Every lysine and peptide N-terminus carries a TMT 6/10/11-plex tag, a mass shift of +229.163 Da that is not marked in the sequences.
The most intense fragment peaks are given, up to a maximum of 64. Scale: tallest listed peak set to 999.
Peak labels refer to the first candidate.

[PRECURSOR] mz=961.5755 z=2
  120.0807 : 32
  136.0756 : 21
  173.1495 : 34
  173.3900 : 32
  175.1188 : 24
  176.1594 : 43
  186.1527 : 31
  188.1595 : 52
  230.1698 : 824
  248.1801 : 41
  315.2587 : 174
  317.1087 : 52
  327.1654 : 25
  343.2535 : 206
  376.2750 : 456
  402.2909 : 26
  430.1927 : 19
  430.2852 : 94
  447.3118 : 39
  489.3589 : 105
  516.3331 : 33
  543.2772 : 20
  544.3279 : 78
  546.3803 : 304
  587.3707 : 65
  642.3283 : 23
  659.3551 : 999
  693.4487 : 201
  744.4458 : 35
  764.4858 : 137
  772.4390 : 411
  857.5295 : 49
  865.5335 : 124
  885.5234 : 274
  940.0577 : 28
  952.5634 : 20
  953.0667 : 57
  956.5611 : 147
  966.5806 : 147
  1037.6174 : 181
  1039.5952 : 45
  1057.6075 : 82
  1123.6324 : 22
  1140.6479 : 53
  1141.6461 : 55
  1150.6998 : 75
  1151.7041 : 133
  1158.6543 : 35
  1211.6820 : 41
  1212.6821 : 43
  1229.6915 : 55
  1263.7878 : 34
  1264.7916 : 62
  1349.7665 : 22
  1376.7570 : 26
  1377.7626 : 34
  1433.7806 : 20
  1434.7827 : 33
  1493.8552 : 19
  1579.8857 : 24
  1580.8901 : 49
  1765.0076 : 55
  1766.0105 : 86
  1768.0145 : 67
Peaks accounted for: y1 +K = 376.2750; y2 +L = 489.3589; y3 +G = 546.3803; y4 +F = 693.4487; y5 +A = 764.4858; y6 +T = 865.5335; y7 +T = 966.5806; y8 +A = 1037.6174; y9 +I = 1150.6998; y10 +I = 1263.7878; y13 +SND = 1579.8857; b1 +L = 343.2535; b2 +S = 430.2852; b3 +N = 544.3279; b4 +D = 659.3551; b5 +I = 772.4390; b6 +I = 885.5234; b7 +A = 956.5611; b8 +T = 1057.6075; b9 +T = 1158.6543; b10 +A = 1229.6915; b11 +F = 1376.7570; b12 +G = 1433.7806; b4-NH3 = 642.3283; b8-H2O = 1039.5952; b9-H2O = 1140.6479; b10-H2O = 1211.6820; a1 = 315.2587; a2 = 402.2909; a3 = 516.3331; a5 = 744.4458; a6 = 857.5295; p-H2O++ = 952.5634; int(SND) = 317.1087; int(SNDI) = 430.1927; F immonium = 120.0807; intact tag = 230.1698; b9-H2O isotope = 1141.6461; b10-H2O isotope = 1212.6821; b11 isotope = 1377.7626; b12 isotope = 1434.7827
Leading candidate: LSNDIIATTAFGLK
Estimated confidence: 0.99
Competing matches: none in contention
PTMs: only the fixed ones
Precursor mass error: +3.9 ppm
Explained intensity: 85%
Backbone bonds with an ion: 13 of 13
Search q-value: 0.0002
From protein: Cytochrome P450 9b2 (Cyp9b2, Q9V4I1)
Protein's organism: Drosophila melanogaster
Neutral mass: 1921.136 Da

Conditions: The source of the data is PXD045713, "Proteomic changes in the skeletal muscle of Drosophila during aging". Species of origin: Drosophila melanogaster. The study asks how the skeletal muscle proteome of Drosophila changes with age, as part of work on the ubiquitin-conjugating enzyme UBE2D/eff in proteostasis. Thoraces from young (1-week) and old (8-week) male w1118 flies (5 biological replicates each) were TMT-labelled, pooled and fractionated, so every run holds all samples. Experimental condition: run type: fraction series; strain: w1118; material: thorax (skeletal muscle), male; mixed conditions: age 1 week and 8 weeks; fraction: 9. The proteins were cleaved with trypsin. Mass spectrometer Orbitrap Fusion, fragmentation HCD.